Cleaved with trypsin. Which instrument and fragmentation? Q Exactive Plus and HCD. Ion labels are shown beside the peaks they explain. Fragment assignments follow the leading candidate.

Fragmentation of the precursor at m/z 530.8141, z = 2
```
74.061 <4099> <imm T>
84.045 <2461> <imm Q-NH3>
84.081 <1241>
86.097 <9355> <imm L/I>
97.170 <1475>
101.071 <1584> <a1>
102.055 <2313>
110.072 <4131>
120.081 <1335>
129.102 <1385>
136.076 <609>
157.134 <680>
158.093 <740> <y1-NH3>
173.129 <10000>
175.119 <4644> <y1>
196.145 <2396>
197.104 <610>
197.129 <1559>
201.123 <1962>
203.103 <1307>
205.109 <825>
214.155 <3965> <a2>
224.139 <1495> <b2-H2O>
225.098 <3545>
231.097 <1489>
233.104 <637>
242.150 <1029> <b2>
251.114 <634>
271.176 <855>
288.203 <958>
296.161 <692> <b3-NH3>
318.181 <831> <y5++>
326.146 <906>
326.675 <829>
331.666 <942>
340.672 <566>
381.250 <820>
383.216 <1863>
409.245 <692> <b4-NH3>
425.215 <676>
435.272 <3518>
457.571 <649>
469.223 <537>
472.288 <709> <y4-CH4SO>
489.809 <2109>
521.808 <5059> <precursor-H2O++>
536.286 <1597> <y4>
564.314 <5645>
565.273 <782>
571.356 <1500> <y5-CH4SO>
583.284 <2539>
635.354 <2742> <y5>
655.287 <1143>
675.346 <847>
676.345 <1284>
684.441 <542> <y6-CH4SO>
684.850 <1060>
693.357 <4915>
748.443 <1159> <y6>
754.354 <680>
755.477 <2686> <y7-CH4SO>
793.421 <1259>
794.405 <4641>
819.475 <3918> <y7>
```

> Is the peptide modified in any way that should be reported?
Yes, this peptide has oxidation on M6.

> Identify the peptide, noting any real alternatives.
QIAIVM[Oxidation]LTR, 0.98

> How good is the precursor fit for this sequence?
Calc. m/z 530.8128, error +2.4 ppm.

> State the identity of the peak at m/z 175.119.
Peak m/z 175.119 -> y1: the last residue (R), charge 1+.

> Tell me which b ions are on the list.
b2.